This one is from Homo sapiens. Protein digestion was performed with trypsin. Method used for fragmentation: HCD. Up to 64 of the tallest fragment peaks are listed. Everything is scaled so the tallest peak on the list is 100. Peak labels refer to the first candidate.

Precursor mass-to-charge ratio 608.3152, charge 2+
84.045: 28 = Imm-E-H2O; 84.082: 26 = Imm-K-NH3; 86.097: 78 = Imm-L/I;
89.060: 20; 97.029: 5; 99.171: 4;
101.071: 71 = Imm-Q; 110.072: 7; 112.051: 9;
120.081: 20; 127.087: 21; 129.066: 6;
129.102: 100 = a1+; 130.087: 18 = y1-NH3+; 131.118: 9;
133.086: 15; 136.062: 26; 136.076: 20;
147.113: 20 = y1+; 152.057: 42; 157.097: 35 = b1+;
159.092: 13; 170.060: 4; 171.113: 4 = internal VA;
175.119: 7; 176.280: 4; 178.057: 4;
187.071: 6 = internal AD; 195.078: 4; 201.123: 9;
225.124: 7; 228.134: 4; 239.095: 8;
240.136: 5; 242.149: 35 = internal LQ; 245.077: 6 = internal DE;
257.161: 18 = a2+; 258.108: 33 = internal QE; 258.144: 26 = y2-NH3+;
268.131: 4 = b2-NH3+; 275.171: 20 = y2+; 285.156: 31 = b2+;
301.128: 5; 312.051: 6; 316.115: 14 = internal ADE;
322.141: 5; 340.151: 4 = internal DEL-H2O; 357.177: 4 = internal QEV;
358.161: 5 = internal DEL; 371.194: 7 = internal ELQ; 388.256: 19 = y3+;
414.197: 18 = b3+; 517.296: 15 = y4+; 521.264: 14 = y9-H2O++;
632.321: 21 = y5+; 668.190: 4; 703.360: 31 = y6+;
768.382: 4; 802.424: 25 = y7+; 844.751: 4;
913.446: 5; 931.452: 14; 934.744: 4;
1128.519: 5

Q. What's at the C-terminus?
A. Lysine, symbol K.

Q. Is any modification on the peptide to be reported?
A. Yes, the peptide bears carbamylation on the N-terminus.

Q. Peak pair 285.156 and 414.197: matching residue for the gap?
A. Gap 129.041: glutamate (E), residue mass 129.043.

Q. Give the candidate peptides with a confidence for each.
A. (carb)-IQEVADELQK (very high)

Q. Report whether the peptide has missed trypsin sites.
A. Zero missed sites.

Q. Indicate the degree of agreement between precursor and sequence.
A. m/z calculated: 608.3144. Resulting error: +1.3 ppm.